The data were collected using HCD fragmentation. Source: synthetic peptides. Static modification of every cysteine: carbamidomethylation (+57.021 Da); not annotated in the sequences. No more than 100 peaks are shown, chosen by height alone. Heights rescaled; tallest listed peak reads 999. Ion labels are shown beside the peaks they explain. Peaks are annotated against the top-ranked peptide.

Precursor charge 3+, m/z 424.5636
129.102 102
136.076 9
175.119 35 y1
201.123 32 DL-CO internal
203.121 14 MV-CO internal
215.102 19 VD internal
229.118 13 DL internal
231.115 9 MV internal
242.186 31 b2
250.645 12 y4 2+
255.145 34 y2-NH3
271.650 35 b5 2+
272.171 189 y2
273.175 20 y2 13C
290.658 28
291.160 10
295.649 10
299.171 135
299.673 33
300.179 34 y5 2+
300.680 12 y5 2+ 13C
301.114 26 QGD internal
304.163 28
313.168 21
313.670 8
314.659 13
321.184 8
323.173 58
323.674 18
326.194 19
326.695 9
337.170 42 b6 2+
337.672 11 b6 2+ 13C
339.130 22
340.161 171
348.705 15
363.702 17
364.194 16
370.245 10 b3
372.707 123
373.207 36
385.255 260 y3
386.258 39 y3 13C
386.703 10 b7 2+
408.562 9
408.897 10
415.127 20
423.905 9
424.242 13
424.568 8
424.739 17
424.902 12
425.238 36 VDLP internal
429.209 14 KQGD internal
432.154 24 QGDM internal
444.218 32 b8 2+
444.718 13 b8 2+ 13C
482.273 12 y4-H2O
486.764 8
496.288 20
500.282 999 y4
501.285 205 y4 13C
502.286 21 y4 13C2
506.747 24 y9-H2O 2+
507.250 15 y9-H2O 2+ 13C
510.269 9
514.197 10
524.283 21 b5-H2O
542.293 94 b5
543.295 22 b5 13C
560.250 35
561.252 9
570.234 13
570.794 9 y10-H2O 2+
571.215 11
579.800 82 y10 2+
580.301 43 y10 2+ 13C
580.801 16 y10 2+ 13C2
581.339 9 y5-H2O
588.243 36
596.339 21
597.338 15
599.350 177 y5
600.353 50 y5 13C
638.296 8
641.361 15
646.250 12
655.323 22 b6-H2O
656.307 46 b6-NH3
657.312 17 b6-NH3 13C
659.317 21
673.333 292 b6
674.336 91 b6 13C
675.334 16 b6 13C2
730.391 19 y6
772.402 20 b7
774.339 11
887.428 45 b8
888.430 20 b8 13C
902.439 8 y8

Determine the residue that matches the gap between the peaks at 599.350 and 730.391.
The residue mass of methionine (M) is 131.040, which matches the gap of 131.041.

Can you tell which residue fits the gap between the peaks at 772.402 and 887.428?
The gap comes to 115.026. The residue that fits is aspartate (D), residue mass 115.027.

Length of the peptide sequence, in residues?
The peptide is 11 residues long.

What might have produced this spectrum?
{"LKQGDMVDLPR": "99%"}

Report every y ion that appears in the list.
y1, y2, y3, y4, y5, y6, y8 and y10.